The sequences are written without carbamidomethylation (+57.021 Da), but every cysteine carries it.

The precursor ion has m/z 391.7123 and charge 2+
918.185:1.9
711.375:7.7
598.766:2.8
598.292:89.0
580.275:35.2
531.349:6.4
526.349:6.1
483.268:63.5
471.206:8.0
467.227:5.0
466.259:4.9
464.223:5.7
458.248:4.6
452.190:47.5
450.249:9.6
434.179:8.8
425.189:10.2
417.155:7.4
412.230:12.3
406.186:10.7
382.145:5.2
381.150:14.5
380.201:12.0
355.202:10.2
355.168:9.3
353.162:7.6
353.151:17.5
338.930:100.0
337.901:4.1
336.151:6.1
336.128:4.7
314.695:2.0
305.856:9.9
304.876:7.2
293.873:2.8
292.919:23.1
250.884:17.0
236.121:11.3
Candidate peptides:
#1 ALDAGHAK (0.99)
Mods: none
Molecular formula: C33H55N11O11
Calculated monoisotopic mass: 781.4083 Da
Explained intensity: 38%
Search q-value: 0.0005
Precursor neutral mass: 781.410 Da
Residues whose order the peaks leave open: H6-K8
Labelled peaks:
* 598.292 = y6
* 483.268 = y5
* 580.275 = y6-H2O
* 381.150 = internal-DAGH
* 412.230 = y4
* 355.202 = y3
* 711.375 = y7

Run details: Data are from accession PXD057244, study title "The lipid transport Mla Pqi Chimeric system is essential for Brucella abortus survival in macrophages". Sample from Brucella abortus. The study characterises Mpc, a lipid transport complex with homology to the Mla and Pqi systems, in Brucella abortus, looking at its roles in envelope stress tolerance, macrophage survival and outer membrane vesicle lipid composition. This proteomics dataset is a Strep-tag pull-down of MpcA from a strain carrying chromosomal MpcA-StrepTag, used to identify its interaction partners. Conditions of this sample: material: cell lysate; extract: Strep-tag affinity pull-down of MpcA (MagStrep XT beads). Enzyme used for proteolysis: trypsin. Acquired on timsTOF Pro.